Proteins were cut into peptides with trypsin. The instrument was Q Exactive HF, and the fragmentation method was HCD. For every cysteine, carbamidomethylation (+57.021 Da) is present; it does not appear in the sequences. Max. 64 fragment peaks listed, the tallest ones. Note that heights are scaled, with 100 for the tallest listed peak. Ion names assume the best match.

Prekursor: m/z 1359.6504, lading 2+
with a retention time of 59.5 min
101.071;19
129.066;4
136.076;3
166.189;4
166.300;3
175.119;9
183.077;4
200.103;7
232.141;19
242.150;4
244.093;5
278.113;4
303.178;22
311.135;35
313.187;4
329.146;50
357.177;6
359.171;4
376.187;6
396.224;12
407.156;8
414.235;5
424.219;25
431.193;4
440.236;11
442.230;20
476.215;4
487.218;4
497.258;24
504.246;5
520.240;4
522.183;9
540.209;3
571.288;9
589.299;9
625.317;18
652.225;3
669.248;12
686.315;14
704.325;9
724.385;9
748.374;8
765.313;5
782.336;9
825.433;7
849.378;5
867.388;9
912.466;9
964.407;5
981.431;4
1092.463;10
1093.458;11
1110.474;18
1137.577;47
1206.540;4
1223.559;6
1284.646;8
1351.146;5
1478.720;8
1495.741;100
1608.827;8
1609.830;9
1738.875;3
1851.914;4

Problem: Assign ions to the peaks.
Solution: y1 +R (175.119), y2 +G (232.141), y3 +A (303.178), y4 +H (440.236), y5 +G (497.258), y6 +Q (625.317), y7 +V (724.385), y8 +T (825.433), y9 +S (912.466), y11 +PQ (1137.577), y12 +F (1284.646), y14 +PN (1495.741), y14++ (748.374), y15 +I (1608.827), y17 +NE (1851.914), b3 +EAQ (329.146), b4 +I (442.230), b5 +F (589.299), b6 +D (704.325), b7 +Y (867.388), b8 +N (981.431), b9 +E (1110.474), b10 +I (1223.559), y14-NH3 (1478.720), b2-H2O (183.077), b3-H2O (311.135), b4-H2O (424.219), b5-H2O (571.288), b6-H2O (686.315), b7-H2O (849.378), b8-NH3 (964.407), b9-H2O (1092.463), b10-NH3 (1206.540), a4 (414.235), precursor-NH3++ (1351.146), internal-AG (129.066), internal-AQ (200.103), internal-QI (242.150), internal-NE (244.093), internal-YN (278.113), internal-AQI (313.187), internal-NEI (357.177), internal-PNF (359.171), internal-IFD (376.187), internal-YNE (407.156), internal-QIFD (504.246), internal-YNEI (520.240), internal-DYNE (522.183), internal-FDYN (540.209), imm. Q (101.071), imm. Y (136.076), b9-H2O 13C (1093.458), y15 13C (1609.830)

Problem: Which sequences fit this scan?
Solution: EAQIFDYNEIPNFPQSTVQGHAGR
How sure: 99%

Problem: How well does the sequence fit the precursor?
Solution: Computed m/z 1359.6490, giving +1.0 ppm error.

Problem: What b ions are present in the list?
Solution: b3, b4, b5, b6, b7, b8, b9 and b10.